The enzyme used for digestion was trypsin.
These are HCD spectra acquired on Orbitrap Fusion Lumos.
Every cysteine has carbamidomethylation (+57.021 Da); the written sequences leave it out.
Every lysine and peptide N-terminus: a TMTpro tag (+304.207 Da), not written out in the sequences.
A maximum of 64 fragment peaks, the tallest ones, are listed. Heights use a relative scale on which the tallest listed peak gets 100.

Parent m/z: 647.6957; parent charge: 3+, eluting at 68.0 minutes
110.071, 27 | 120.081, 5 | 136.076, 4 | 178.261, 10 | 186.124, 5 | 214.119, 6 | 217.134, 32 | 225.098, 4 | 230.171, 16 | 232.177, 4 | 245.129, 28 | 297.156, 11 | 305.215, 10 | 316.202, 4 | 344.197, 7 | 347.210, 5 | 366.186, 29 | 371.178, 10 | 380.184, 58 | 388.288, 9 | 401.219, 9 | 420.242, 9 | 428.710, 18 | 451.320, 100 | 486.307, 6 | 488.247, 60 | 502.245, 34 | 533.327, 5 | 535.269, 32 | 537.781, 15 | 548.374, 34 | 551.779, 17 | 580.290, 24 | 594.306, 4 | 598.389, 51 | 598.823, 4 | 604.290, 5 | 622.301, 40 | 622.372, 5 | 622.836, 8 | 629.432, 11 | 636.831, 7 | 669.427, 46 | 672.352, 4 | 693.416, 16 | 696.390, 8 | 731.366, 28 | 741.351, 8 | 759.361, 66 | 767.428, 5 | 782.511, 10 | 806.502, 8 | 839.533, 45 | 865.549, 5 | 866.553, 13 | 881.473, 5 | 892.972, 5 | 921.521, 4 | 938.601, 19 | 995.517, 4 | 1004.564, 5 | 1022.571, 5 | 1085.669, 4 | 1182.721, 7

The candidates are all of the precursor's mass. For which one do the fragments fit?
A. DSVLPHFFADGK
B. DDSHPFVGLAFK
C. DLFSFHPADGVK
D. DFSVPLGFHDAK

The answer is B. Matched b and y ions per candidate: 2 for A, 19 for B, 4 for C and 3 for D.

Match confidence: 99%
Fragment ions: 451.320 y1; 759.361 b4; 380.184 b4²⁺; 598.389 y2; 669.427 y3; 839.533 y5; 622.301 b3; 502.245 b6²⁺; 535.269 b2; 217.134 int. PF-CO; 731.366 a4; 245.129 int. PF; 110.071 Imm-H; 580.290 b8²⁺; 938.601 y6; 428.710 b5²⁺; 551.779 b7²⁺; 782.511 y4; 371.178 b4-H2O²⁺; 305.215 tag ion; 420.242 b1; 401.219 int. PFVG; 741.351 b4-H2O; 344.197 int. PFV; 1182.721 y8; 636.831 b9²⁺; 604.290 b3-H2O; 120.081 Imm-F; 1085.669 y7; 672.352 b10²⁺; 225.098 int. SH; 594.306 a3